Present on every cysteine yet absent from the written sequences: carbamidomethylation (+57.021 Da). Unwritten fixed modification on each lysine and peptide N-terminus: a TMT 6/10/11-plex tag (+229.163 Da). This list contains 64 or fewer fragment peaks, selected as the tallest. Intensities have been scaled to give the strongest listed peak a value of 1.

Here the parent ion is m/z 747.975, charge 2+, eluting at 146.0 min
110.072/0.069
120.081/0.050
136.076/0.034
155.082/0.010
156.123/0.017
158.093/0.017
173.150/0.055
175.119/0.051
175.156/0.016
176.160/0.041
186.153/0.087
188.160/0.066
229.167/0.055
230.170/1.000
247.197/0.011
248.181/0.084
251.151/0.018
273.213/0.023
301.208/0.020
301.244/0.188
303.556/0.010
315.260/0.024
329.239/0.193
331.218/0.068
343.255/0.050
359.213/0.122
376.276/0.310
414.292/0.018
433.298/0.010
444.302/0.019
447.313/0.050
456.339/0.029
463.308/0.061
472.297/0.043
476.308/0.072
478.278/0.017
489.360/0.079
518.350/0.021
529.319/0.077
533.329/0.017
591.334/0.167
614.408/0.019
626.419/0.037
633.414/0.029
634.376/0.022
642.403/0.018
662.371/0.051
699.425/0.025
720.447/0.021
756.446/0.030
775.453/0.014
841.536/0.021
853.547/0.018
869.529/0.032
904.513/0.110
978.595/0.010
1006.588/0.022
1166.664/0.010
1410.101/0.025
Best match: ELGIGGLHIK
Assignment confidence: 0.99
Alternative assignments: none found
Modifications: only the fixed ones | Elemental formula: C63[13C]8H121N15[15N]2O17 | Monoisotopic mass: 1493.9335 Da | Share of listed intensity explained: 52% | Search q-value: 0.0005
Identified fragments: y_1 376.276, y_2 489.360, y_3 626.419, y_6 853.547, b_1 359.213, b_2 472.297, b_3 529.319, b_4 642.403, b_5 699.425, b_6 756.446, b_7 869.529, b_8 1006.588, a_1 331.218, a_2 444.302, a_4 614.408, a_7 841.536, a_8 978.595, imm H 110.072, intact tag 230.170

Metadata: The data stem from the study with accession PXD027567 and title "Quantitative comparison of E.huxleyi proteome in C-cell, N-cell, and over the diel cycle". The sample under study is from Emiliania huxleyi. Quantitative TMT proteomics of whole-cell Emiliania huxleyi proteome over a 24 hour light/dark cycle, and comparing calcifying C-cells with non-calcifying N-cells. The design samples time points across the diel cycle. Digest: trypsin. MS/MS on Q Exactive HF, fragmentation by HCD.